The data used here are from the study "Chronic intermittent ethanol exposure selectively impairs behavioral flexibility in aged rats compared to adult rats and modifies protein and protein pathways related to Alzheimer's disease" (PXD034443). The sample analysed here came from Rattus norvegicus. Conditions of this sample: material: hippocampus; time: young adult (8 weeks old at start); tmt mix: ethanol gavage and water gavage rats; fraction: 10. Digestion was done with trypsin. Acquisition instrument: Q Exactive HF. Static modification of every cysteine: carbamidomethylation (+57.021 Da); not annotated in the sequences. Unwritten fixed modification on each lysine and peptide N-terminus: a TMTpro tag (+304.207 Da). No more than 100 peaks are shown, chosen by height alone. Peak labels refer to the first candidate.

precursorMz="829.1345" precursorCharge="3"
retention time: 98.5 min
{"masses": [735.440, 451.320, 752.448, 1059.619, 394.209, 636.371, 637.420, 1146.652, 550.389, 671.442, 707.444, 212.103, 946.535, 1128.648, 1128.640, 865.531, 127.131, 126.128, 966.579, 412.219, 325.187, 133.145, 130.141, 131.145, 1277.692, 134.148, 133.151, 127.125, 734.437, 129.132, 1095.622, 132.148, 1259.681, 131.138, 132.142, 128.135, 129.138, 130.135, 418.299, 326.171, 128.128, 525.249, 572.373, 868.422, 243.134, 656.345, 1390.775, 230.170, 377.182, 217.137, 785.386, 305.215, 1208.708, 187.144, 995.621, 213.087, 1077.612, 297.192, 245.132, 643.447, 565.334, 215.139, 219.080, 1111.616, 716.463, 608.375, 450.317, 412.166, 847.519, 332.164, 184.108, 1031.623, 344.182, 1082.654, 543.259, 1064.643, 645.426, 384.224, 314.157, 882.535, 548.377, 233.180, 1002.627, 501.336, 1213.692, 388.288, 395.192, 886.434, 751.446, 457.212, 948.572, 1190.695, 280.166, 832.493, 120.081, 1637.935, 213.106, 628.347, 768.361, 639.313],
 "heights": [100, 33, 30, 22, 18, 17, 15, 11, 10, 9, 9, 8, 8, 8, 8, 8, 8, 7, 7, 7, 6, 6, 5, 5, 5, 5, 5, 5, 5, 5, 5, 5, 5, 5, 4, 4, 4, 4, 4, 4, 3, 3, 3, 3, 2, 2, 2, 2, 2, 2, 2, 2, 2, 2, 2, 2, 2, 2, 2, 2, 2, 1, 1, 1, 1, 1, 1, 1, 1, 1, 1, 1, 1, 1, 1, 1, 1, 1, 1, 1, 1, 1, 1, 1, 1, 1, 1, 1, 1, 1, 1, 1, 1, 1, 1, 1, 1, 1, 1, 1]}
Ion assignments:
- 126.13: reporter
- 127.13: reporter
- 127.13: reporter
- 128.13: reporter
- 128.14: reporter
- 129.13: reporter
- 129.14: reporter
- 130.14: reporter
- 130.14: reporter
- 131.14: reporter
- 131.15: reporter
- 132.14: reporter
- 132.15: reporter
- 133.15: reporter
- 133.15: reporter
- 134.15: reporter
- 184.11: int(PN-CO)
- 187.14: int(TI-CO)
- 212.10: int(PN)
- 213.11: int(PN) iso1
- 215.14: int(TI)
- 217.14: int(ML-CO)
- 219.08: int(M(+15.99)A)
- 243.13: int(LE)
- 245.13: int(ML)
- 305.22: cleaved tag
- 325.19: int(PNL)
- 326.17: int(LET-H2O)
- 332.16: int(LSM)
- 344.18: int(LET)
- 412.22: int(PNLS)
- 418.30: b1
- 451.32: y1
- 501.34: b2-CH4SO
- 543.26: int(PNLSM)
- 550.39: y2
- 565.33: b2
- 572.37: b3-CH4SO
- 608.38: a3
- 636.37: b3
- 637.42: y3
- 656.35: int(PNLSML)
- 671.44: b4-CH4SO
- 707.44: a4
- 734.44: y4-H2O
- 735.44: b4
- 752.45: y4
- 832.49: b5
- 847.52: y5-H2O
- 865.53: y5
- 882.54: b6-CH4SO
- 946.54: b6
- 948.57: y6-H2O
- 966.58: y6
- 995.62: b7-CH4SO
- 1031.62: a7
- 1059.62: b7
- 1077.61: y7-H2O
- 1082.65: b8-CH4SO
- 1095.62: y7
- 1128.64: b8-H2O
- 1146.65: b8
- 1190.70: y8-H2O
- 1208.71: y8
- 1213.69: b9-CH4SO
- 1259.68: b9-H2O
- 1277.69: b9
- 1390.78: b10
Leading candidate: LM(+15.99)AVPNLSMLETIDSVK (almost certain, 99%)
Modifications: oxidation on M2; Elemental formula: C97[13C]14H191N21[15N]4O33S2; Theoretical neutral mass: 2484.3829 Da; Mass error: -0.5 ppm; Backbone bonds with an ion: 16 of 16; From protein: Pyridoxal phosphate homeostasis protein (Plpbp, A0ABK0LN13); Location: 105-121; Neutral mass: 2484.382 Da